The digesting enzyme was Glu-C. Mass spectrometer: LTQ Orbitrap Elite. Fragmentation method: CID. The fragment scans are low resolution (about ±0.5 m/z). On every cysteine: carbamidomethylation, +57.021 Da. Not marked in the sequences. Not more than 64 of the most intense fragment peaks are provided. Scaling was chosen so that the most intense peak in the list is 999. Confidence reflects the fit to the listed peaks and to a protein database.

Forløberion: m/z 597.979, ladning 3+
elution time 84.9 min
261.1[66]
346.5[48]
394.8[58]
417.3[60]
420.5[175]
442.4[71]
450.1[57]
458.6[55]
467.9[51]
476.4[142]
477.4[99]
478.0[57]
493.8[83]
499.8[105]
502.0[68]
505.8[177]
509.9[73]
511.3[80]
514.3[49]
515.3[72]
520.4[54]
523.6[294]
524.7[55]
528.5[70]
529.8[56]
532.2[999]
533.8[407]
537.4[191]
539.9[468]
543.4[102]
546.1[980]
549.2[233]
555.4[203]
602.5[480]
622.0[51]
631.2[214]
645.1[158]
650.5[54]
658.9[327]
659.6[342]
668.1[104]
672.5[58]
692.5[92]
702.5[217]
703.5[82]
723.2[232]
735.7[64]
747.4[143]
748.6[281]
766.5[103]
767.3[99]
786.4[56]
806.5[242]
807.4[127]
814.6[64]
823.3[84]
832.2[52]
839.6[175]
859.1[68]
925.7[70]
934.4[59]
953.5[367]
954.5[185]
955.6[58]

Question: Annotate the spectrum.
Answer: y2 at 261.1, y4 at 476.4, b10++ at 546.1, b11++ at 602.5, b12++ at 658.9, y6 or b13++ at 702.5, b14++ at 766.5, y15++ at 832.2

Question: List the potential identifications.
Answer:
  ESELKSSIESLISQLE, probability 95%

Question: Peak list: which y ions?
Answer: y2, y4 and y15.